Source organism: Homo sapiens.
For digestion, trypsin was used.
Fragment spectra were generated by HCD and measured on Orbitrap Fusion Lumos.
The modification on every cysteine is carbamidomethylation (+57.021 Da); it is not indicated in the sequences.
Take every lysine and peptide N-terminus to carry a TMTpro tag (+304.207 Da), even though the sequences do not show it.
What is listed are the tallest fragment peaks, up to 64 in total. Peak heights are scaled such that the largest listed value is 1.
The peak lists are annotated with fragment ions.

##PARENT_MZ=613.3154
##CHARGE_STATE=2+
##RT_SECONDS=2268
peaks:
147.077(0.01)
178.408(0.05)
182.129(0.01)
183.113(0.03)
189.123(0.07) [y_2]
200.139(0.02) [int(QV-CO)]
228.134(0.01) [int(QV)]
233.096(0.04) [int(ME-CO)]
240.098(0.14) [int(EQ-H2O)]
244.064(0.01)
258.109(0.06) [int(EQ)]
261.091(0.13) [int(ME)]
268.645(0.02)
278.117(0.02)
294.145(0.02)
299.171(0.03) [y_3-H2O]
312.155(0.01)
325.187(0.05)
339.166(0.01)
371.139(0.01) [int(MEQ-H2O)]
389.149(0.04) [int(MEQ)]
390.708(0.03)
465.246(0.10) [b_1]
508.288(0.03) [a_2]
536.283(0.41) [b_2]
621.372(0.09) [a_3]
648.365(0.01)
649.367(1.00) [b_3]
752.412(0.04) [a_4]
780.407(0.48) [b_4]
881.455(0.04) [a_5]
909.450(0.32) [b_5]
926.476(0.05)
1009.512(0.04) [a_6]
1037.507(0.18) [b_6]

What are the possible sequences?
1. CALMEQVA: high

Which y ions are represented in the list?
y2.

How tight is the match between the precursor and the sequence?
Using the theoretical m/z of 613.3156, one obtains an error of -0.4 ppm.

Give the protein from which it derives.
Hsp90 co-chaperone Cdc37 (CDC37, Q16543), residues 203 to 210.